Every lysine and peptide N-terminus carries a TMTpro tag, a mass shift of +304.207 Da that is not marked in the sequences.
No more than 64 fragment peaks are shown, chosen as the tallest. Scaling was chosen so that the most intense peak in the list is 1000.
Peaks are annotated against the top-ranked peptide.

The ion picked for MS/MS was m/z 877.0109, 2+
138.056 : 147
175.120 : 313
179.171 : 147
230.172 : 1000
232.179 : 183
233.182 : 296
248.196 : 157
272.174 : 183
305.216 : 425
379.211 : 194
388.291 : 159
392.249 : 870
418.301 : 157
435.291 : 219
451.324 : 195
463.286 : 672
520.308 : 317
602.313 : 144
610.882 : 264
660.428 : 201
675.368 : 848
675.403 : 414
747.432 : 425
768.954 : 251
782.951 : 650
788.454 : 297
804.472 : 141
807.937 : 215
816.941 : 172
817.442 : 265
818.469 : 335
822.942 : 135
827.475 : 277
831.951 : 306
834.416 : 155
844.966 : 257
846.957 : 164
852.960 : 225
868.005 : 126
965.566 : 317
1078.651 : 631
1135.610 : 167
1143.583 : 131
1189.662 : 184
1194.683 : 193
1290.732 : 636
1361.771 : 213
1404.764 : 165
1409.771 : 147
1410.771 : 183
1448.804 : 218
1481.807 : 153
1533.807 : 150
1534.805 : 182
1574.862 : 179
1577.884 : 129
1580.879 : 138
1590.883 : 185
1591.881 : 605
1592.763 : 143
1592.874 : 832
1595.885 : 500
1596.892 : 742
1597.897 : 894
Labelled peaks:
965.566: y7
1078.651: y8
1290.732: y10
1361.771: y11
392.249: b1
463.286: b2
675.368: b4
788.454: b5
610.882: b6^2
675.403: b7^2
747.432: b9^2
782.951: b10^2
818.469: b11^2
435.291: a2
868.005: precursor-H2O^2
305.216: tag ion
Interpretation: SAPDLKESGAAV
Estimated probability: 99%
Formula: C64[13C]14H131N15[15N]4O25 | Intensity explained: 37% | Bonds covered: 9 of 11 | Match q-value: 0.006 | From protein: Kinesin-like protein KIF1C (Kif1c, O35071) | Neutral mass: 1752.007 Da | Order not fixed by the main ion series: P3-D4, S8-G9

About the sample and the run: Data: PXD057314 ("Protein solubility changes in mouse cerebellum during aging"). Material from Mus musculus was analysed. Recorded for this sample: run type: fraction series; material: cerebellum; fraction: 64. Peptides were generated by digestion with trypsin. Acquisition details: instrument Orbitrap Exploris 480, fragmentation HCD.